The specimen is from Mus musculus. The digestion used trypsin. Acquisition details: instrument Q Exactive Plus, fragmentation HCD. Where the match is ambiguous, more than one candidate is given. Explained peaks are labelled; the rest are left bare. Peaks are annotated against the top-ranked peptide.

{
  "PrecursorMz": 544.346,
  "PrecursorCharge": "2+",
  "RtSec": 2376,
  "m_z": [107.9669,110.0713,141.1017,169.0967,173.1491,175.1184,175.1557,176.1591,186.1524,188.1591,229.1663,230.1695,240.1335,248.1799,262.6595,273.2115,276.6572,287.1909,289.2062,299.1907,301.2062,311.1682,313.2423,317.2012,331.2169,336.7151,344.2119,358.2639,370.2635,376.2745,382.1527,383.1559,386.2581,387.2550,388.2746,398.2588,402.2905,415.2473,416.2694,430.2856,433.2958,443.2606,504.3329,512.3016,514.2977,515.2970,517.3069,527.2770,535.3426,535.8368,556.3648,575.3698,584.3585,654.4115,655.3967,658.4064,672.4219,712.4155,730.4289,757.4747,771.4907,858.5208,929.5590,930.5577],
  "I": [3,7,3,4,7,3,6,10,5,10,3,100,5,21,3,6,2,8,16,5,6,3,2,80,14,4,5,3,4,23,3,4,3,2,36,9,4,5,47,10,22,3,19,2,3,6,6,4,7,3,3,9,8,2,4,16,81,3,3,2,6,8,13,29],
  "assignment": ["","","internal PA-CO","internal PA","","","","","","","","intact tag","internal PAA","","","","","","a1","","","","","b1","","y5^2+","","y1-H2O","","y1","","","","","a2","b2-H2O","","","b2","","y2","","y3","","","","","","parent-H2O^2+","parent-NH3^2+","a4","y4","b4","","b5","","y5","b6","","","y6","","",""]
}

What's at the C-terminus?
Lysine, K.

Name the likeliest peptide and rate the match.
* (tmt)-SVPAAGK(tmt) (high)